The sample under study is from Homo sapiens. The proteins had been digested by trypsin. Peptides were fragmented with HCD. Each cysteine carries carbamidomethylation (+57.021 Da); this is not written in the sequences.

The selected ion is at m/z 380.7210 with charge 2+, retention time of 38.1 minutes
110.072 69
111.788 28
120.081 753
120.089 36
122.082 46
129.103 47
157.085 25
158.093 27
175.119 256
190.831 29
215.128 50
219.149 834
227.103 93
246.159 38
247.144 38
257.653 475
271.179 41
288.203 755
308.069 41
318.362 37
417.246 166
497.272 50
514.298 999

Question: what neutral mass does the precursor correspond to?
With 1.00728 as the proton mass, (m/z − 1.00728) × 2 = 759.427 Da.

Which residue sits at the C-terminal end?
Arginine, i.e. R.

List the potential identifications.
{"FVPEIR": "strong, 95%"}

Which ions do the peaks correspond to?
120.081: imm. F
158.093: y1-NH3
175.119: y1
219.149: a2
227.103: internal PE
247.144: b2
257.653: y4^2
271.179: y2-NH3
288.203: y2
417.246: y3
497.272: y4-NH3
514.298: y4

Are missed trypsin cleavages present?
Missed cleavages: none.

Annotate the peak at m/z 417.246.
The ion at m/z 417.246 is y3, corresponding to the last 3 residues (EIR), charge 1+.

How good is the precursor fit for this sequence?
m/z calculated: 380.7212. Resulting error: -0.6 ppm.